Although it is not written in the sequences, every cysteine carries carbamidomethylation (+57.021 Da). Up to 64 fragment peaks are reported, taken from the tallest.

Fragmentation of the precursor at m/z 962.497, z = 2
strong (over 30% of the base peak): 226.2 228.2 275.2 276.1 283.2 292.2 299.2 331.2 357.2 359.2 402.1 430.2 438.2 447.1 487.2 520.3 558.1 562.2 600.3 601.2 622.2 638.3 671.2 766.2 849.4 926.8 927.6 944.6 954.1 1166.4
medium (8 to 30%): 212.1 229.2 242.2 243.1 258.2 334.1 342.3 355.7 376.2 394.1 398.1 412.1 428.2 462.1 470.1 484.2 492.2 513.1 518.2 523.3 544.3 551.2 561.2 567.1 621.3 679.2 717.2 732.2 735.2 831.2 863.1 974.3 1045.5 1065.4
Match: APGGFQLSTDALQAEYKK
Conf.: secure, 99%
Modifications: none
Formula: C86H134N22O28
Theoretical neutral mass: 1922.9738 Da
Bonds covered: 14 of 17
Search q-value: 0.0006
Protein match: N-acetyl-S-alkylcysteine monooxygenase (cmoO, O34846)
Protein positions: 109-126
Measured neutral mass: 1922.979 Da
Identified fragments:
- b3, 226.2
- y2-NH3, 258.2
- y2, 275.2
- b4, 283.2
- b5-H2O, 412.1
- b5, 430.2
- y3, 438.2
- b6, 558.1
- y4, 567.1
- y5-NH3, 621.3
- y5, 638.3
- b7, 671.2
- y6, 766.2
- b10, 974.3
- b11, 1045.5
- y9, 1065.4
- y10, 1166.4

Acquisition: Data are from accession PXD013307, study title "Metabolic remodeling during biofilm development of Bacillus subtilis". The analysed material came from Bacillus subtilis subsp. subtilis NCIB 3610 = ATCC 6051 = DSM 10. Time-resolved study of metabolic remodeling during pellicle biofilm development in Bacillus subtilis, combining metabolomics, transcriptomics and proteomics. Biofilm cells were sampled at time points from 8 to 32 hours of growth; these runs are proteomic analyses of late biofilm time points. The sample: strain: NCIB 3610; material: pellicle biofilm cells; time: 28 h. Proteins were digested with trypsin. Peptides were fragmented with HCD. Expect fragment mass errors of up to 0.5 m/z.